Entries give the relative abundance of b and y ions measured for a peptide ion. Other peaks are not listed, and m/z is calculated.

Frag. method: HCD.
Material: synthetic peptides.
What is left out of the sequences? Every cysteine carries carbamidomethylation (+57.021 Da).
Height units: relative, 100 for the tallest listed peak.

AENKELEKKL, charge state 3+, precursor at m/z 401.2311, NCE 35
132.102 = 21 <y1>, 201.087 = 41 <b2>, 260.197 = 100 <y2>, 286.637 = 2 <b5++>, 315.130 = 7 <b3>,
315.713 = 3 <y5++>, 388.292 = 42 <y3>, 443.225 = 8 <b4>, 444.282 = 17 <y7++>, 501.303 = 23 <y8++>,
517.334 = 33 <y4>, 565.824 = 11 <y9++>, 572.267 = 26 <b5>, 630.419 = 25 <y5>, 685.352 = 4 <b6>,
759.461 = 27 <y6>, 887.556 = 6 <y7>

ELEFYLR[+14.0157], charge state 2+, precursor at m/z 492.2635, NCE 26
189.135 = 28 <y1>, 243.134 = 22 <b2>, 302.219 = 55 <y2>, 306.679 = 8 <y4++>, 371.200 = 1 <y5++>,
372.177 = 2 <b3>, 427.742 = 2 <y6++>, 465.282 = 90 <y3>, 612.350 = 100 <y4>, 741.393 = 89 <y5>,
854.477 = 2 <y6>

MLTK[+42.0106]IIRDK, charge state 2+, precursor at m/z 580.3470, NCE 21
147.113 = 22 <y1>, 245.132 = 39 <b2>, 262.140 = 12 <y2>, 346.180 = 9 <b3>, 418.241 = 13 <y3>,
458.285 = 100 <y7++>, 514.827 = 50 <y8++>, 516.285 = 13 <b4>, 531.325 = 19 <y4>, 644.409 = 44 <y5>,
915.562 = 56 <y7>, 1013.581 = 16 <b8>

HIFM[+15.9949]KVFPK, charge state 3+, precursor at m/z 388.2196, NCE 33
147.113 = 71 <y1>, 244.166 = 100 <y2>, 251.150 = 63 <b2>, 383.220 = 3 <y6++>, 386.712 = 9 <b6++>,
391.234 = 40 <y3>, 398.219 = 29 <b3>, 456.754 = 3 <y7++>, 460.247 = 4 <b7++>, 490.302 = 14 <y4>,
545.254 = 12 <b4>, 618.397 = 8 <y5>, 673.349 = 8 <b5>

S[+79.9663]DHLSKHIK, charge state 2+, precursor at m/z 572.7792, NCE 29
147.113 = 44 <y1>, 260.197 = 33 <y2>, 397.256 = 30 <y3>, 420.091 = 11 <b3>, 431.767 = 100 <y7++>,
443.184 = 5 <b7++>, 489.280 = 23 <y8++>, 499.726 = 13 <b8++>, 525.351 = 8 <y4>, 533.176 = 7 <b4>,
612.383 = 48 <y5>, 725.467 = 49 <y6>, 748.303 = 7 <b6>, 998.445 = 12 <b8>